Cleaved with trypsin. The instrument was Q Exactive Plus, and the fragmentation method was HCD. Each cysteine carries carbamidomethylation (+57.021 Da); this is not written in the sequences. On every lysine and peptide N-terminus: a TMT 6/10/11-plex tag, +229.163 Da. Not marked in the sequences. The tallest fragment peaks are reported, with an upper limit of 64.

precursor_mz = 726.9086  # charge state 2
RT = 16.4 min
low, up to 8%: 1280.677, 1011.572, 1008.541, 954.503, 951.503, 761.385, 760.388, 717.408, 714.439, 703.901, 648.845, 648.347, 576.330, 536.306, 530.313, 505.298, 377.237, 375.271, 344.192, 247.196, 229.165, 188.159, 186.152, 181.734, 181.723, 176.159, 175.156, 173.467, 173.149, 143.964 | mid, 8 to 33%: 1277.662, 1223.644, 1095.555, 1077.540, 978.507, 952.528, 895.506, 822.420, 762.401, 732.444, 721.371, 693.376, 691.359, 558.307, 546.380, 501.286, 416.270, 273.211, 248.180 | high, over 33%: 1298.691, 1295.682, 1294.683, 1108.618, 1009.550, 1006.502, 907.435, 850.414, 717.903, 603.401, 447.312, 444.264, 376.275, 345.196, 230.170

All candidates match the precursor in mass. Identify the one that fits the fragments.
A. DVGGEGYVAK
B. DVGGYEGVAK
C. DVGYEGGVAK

B, peptide DVGGYEGVAK. b and y ions matched to peaks: 14 for A, 18 for B and 14 for C.

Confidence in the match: near certain
Annotated peaks: {"y1": 376.275, "y2": 447.312, "y3": 546.380, "y4": 603.401, "y5": 732.444, "y6": 895.506, "y7": 952.528, "y8": 1009.550, "y9": 1108.618, "b1": 345.196, "b2": 444.264, "b3": 501.286, "b4": 558.307, "b5": 721.371, "b6": 850.414, "b7": 907.435, "b8": 1006.502, "b9": 1077.540, "y5-H2O": 714.439, "a2": 416.270, "a4": 530.313, "a5": 693.376, "a6": 822.420, "a8": 978.507, "p-H2O++": 717.903, "tag ion": 230.170}